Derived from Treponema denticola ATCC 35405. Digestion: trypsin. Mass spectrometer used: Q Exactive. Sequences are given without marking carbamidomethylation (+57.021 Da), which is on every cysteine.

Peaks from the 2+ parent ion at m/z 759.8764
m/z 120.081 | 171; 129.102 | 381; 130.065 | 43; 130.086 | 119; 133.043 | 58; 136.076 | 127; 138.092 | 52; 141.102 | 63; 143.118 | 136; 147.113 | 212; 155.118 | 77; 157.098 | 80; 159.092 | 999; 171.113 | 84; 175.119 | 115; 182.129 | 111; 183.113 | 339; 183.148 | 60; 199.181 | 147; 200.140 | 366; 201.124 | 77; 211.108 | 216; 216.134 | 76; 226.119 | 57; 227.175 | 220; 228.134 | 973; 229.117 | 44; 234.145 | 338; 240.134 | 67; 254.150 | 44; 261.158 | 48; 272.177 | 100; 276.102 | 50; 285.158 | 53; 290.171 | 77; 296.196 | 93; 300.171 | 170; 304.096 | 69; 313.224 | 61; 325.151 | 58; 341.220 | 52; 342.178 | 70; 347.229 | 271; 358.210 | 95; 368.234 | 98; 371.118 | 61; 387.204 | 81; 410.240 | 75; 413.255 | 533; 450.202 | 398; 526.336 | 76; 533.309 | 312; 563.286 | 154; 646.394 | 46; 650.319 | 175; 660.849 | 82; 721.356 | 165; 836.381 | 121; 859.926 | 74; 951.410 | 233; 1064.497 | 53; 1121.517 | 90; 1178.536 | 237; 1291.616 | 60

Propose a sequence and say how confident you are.
INLGGIDDASLCE[Methyl]K (confidence 0.90)

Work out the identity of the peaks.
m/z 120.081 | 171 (?); 129.102 | 381 (y(1)-H2O); 130.065 | 43 (?); 130.086 | 119 (y(1)-NH3); 133.043 | 58 (Imm-C(cam)); 136.076 | 127 (?); 138.092 | 52 (?); 141.102 | 63 (?); 143.118 | 136 (?); 147.113 | 212 (y(1)); 155.118 | 77 (?); 157.098 | 80 (?); 159.092 | 999 (?); 171.113 | 84 (?); 175.119 | 115 (?); 182.129 | 111 (?); 183.113 | 339 (?); 183.148 | 60 (?); 199.181 | 147 (?); 200.140 | 366 (a(2)); 201.124 | 77 (?); 211.108 | 216 (b(2)-NH3); 216.134 | 76 (?); 226.119 | 57 (?); 227.175 | 220 (?); 228.134 | 973 (b(2)); 229.117 | 44 (?); 234.145 | 338 (?); 240.134 | 67 (?); 254.150 | 44 (?); 261.158 | 48 (?); 272.177 | 100 (?); 276.102 | 50 (?); 285.158 | 53 (internal NLG); 290.171 | 77 (y(2)); 296.196 | 93 (?); 300.171 | 170 (?); 304.096 | 69 (?); 313.224 | 61 (a(3)); 325.151 | 58 (?); 341.220 | 52 (b(3)); 342.178 | 70 (internal NLGG); 347.229 | 271 (?); 358.210 | 95 (?); 368.234 | 98 (?); 371.118 | 61 (?); 387.204 | 81 (?); 410.240 | 75 (?); 413.255 | 533 (?); 450.202 | 398 (y(3)); 526.336 | 76 (?); 533.309 | 312 (?); 563.286 | 154 (y(4)); 646.394 | 46 (?); 650.319 | 175 (y(5)); 660.849 | 82 (?); 721.356 | 165 (y(6)); 836.381 | 121 (y(7)); 859.926 | 74 (?); 951.410 | 233 (y(8)); 1064.497 | 53 (y(9)); 1121.517 | 90 (y(10)); 1178.536 | 237 (y(11)); 1291.616 | 60 (y(12))